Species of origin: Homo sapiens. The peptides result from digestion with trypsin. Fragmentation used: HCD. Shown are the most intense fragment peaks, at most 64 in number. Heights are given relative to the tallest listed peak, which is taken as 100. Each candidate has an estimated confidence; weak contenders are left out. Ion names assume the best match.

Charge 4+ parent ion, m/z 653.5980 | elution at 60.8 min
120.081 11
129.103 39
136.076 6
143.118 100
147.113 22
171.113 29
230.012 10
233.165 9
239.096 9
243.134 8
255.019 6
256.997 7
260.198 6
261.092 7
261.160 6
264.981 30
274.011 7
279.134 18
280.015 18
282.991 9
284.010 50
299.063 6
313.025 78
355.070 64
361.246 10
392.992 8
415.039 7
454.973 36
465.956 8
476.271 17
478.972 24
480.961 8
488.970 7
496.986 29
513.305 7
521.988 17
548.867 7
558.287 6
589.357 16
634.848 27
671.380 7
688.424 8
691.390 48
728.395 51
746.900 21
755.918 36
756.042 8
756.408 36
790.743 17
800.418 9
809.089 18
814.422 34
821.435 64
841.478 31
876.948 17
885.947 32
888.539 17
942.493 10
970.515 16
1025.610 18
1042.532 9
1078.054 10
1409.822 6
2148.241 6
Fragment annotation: 147.113 y1 +K | 260.198 y2 +L | 361.246 y3 +T | 476.271 y4 +D | 589.357 y5 +I | 688.424 y6 +V | 888.539 y8 +SL | 1025.610 y9 +H | 513.305 y9^2+ | 634.848 y11^2+ +NE | 691.390 y12^2+ +L | 755.918 y13^2+ +E | 821.435 y14^2+ +M | 885.947 y15^2+ +E | 942.493 y16^2+ +L | 1042.532 y18^2+ +AE | 1078.054 y19^2+ +A | 790.743 y21^3+ +SK | 814.422 y22^3+ +A | 171.113 b2 +GL | 728.395 b8 | 841.478 b9 +L | 970.515 b10 +E | 129.103 y1-H2O | 746.900 y13-H2O^2+ | 876.948 y15-H2O^2+ | 143.118 a2 | 243.134 internal EL | 261.092 internal EM
Best candidate: GLASKAAELEMELNEHSLVIDTLK (prob. 99%)
Mods: none | Chemical formula: C113H191N29O39S | Precursor mass error: +2.1 ppm | Cleavages seen: 18 of 23 | Observed mass: 2610.363 Da